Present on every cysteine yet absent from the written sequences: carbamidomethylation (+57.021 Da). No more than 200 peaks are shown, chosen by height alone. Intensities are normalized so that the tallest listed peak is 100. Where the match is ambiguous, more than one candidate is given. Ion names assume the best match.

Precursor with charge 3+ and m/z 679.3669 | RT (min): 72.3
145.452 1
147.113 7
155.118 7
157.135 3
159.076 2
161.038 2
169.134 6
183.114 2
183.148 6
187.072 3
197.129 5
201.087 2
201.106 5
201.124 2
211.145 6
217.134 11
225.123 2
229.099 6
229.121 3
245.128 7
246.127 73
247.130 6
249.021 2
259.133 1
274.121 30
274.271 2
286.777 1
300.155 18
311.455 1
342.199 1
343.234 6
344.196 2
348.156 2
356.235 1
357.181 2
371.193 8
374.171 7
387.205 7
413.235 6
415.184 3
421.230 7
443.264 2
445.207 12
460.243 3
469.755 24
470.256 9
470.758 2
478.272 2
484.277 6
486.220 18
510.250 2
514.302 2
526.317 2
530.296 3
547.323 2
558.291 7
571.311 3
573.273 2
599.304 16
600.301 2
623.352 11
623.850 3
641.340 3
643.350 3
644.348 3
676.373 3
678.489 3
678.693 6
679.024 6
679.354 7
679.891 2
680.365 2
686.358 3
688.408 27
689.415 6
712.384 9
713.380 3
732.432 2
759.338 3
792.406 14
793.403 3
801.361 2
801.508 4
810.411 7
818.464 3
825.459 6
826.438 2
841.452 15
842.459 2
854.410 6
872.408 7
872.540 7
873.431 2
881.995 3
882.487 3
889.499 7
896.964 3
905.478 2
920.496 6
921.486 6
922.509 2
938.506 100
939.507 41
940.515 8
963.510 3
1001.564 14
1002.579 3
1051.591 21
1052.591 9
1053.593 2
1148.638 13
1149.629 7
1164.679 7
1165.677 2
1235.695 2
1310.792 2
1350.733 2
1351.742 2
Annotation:
147.113  y1
159.076  DA-CO internal
183.148  LP-CO internal
187.072  DA internal
211.145  LP internal
246.127  a2
247.130  a2 M+1
274.121  b2
300.155  y5-NH3(2+)
371.193  ALDA internal
387.205  b3
415.184  DALD internal
421.230  y7(2+)
460.243  y4
469.755  y8(2+)
470.256  y8(2+) M+1
470.758  y8(2+) M+2
573.273  b5
599.304  y5-NH3
686.358  b6
825.459  y15(2+)
841.452  y7
842.459  y7 M+1
854.410  b8-H2O
872.408  b8
881.995  y16(2+)
920.496  y8-H2O
921.486  y8-NH3
938.506  y8
939.507  y8 M+1
940.515  y8 M+2
1051.591  y9
1052.591  y9 M+1
1053.593  y9 M+2
1164.679  y10
1165.677  y10 M+1
1235.695  y11
1350.733  y12
1351.742  y12 M+1
Interpretation: CLIDALDAILPPQRPTDK
Estimated confidence: secure
Runners-up: nothing close
Modified residues: only the fixed ones | Formula: C89H150N24O28S | Monoisotopic mass: 2035.0772 Da | Mass error: +0.8 ppm | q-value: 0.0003 | Source protein: Elongation factor 1-alpha 2 (eEF1alpha2, P05303) | Residues: 227-244 | Stretches of unproven order: C1-L2, D4-A5, P12-R14, P15-D17

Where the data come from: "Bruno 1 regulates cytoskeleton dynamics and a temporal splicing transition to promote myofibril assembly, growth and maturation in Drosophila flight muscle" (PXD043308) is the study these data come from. The specimen is from Drosophila melanogaster. Sample details: material: flight muscle. Digest: trypsin. Peptides were fragmented with HCD and the spectra were recorded on Q Exactive HF.